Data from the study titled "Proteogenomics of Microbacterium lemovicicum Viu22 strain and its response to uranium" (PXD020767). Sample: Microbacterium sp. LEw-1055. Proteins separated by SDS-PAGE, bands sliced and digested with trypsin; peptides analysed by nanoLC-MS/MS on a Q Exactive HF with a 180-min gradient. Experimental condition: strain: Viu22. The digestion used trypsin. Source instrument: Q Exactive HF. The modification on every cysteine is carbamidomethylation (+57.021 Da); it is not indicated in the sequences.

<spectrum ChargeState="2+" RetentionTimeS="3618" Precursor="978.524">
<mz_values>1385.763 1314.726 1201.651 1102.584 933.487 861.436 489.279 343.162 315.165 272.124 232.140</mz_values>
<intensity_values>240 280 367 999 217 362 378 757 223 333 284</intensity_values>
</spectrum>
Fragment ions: 232.140 (y2+); 272.124 (b3+); 315.165 (a4+); 343.162 (b4+); 489.279 (y4+); 861.436 (y7+); 1102.584 (y9+); 1201.651 (y10+); 1314.726 (y11+); 1385.763 (y12+)
Interpretation: VGDAVEALVLQKEDKEGR [secure]
Formula: C83H142N24O30; Calculated mass: 1955.0324 Da; Backbone bonds with an ion: 9 of 17; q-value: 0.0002; Measured neutral mass: 1955.033 Da; Order not fixed by the main ion series: V1-D3, V5-E6, L10-Q11, K12-D14, K15-E16, G17-R18